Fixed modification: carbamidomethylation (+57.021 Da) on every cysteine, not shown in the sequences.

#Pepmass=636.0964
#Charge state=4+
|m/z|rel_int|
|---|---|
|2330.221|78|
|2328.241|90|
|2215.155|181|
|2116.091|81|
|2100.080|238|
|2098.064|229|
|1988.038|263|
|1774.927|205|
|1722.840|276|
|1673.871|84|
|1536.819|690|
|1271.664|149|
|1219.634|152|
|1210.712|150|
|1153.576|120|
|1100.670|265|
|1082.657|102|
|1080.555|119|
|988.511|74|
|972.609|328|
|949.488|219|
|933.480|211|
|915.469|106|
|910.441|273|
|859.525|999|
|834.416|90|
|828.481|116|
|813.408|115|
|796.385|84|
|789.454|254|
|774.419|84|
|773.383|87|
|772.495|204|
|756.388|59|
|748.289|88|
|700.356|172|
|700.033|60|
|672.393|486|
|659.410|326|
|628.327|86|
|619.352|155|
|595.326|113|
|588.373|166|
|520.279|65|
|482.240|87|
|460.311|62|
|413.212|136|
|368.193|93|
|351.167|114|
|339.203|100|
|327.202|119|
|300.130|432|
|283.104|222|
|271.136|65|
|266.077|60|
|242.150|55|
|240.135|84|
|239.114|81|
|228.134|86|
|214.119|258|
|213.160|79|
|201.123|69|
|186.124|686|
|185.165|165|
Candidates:
1) NVLVQNVTHPFLVGLHYSFQTK (confidence 0.90)
Precursor error: +1.0 ppm
Matched intensity: 28%
Backbone bonds with an ion: 10 of 21
Source protein: Uncharacterized protein (NEMVEDRAFT_v1g115630, A7SEW2)
Protein positions: 124-145
Neutral mass: 2540.356 Da
Residues whose order the peaks leave open: N1-V2, N6-V7, P10-V13, G14-L15, Y17-K22
Annotation: 186.124 [a2], 214.119 [b2], 327.202 [b3], 773.383 [y6], 910.441 [y7], 988.511 [b9-NH3], 1080.555 [y9], 1536.819 [y13], 1673.871 [y14], 1774.927 [y15], 1988.038 [y17], 2116.091 [y18], 2215.155 [y19], 2328.241 [y20]

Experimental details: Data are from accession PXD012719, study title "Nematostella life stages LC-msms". The sample was sourced from Nematostella vectensis. The protein sample was treated with trypsin for digestion. Mass spectrometer: Q Exactive. Processing: isotope clusters collapsed and converted to charge 1; other peaks left as measured.